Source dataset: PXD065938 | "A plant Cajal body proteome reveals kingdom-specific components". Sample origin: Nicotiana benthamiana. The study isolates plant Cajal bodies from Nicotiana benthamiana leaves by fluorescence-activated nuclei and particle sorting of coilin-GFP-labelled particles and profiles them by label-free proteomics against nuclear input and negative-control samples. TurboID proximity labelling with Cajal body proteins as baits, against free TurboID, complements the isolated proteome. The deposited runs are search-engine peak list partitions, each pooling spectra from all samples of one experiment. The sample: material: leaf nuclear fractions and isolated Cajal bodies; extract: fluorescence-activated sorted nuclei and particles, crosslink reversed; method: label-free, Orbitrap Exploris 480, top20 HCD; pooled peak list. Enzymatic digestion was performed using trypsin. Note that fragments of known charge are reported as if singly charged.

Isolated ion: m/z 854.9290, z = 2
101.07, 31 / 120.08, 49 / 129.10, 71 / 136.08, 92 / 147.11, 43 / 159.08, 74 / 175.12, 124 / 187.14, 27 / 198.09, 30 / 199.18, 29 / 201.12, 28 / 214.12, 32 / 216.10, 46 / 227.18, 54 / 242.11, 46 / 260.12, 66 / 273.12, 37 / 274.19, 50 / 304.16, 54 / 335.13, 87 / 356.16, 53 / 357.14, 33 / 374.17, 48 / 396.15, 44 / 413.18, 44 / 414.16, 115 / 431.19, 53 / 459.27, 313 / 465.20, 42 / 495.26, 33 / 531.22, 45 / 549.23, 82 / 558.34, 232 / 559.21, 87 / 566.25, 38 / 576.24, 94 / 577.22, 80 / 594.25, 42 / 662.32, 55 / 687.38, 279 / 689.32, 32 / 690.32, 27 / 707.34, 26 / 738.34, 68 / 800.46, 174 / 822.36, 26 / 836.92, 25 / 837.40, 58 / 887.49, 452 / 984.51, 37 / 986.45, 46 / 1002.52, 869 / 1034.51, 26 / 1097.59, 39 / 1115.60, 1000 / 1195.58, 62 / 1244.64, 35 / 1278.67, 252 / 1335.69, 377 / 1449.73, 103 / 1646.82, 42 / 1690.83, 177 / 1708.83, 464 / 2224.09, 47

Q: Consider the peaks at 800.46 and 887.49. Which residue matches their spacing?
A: The gap comes to 87.03. The residue that fits is serine (S), residue mass 87.03.

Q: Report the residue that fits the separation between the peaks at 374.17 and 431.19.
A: A difference of 57.02 is observed; it matches glycine (G), residue mass 57.02.

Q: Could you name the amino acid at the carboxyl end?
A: Arginine, R.

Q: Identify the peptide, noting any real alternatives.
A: TGTNGYLDSLEVGQVR
Match probability: 99%

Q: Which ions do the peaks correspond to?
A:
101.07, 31 imm. Q / 120.08, 49 unknown / 129.10, 71 unknown / 136.08, 92 imm. Y / 147.11, 43 unknown / 159.08, 74 b2 / 175.12, 124 y1 / 187.14, 27 unknown / 198.09, 30 internal TN-H2O / 199.18, 29 unknown / 201.12, 28 internal SL / 214.12, 32 unknown / 216.10, 46 internal TN / 227.18, 54 unknown / 242.11, 46 b3-H2O / 260.12, 66 b3 / 273.12, 37 internal GTN / 274.19, 50 y2 / 304.16, 54 unknown / 335.13, 87 internal NGY / 356.16, 53 b4-H2O / 357.14, 33 b4-NH3 / 374.17, 48 b4 / 396.15, 44 unknown / 413.18, 44 b5-H2O / 414.16, 115 b5-NH3 / 431.19, 53 b5 / 459.27, 313 y4 / 465.20, 42 unknown / 495.26, 33 unknown / 531.22, 45 unknown / 549.23, 82 unknown / 558.34, 232 y5 / 559.21, 87 unknown / 566.25, 38 a6 / 576.24, 94 b6-H2O / 577.22, 80 b6-NH3 / 594.25, 42 b6 / 662.32, 55 unknown / 687.38, 279 y6 / 689.32, 32 b7-H2O / 690.32, 27 b7-NH3 / 707.34, 26 b7 / 738.34, 68 unknown / 800.46, 174 y7 / 822.36, 26 b8 / 836.92, 25 unknown / 837.40, 58 unknown / 887.49, 452 y8 / 984.51, 37 y9-H2O / 986.45, 46 unknown / 1002.52, 869 y9 / 1034.51, 26 unknown / 1097.59, 39 y10-H2O / 1115.60, 1000 y10 / 1195.58, 62 unknown / 1244.64, 35 unknown / 1278.67, 252 y11 / 1335.69, 377 y12 / 1449.73, 103 y13 / 1646.82, 42 unknown / 1690.83, 177 unknown / 1708.83, 464 unknown / 2224.09, 47 unknown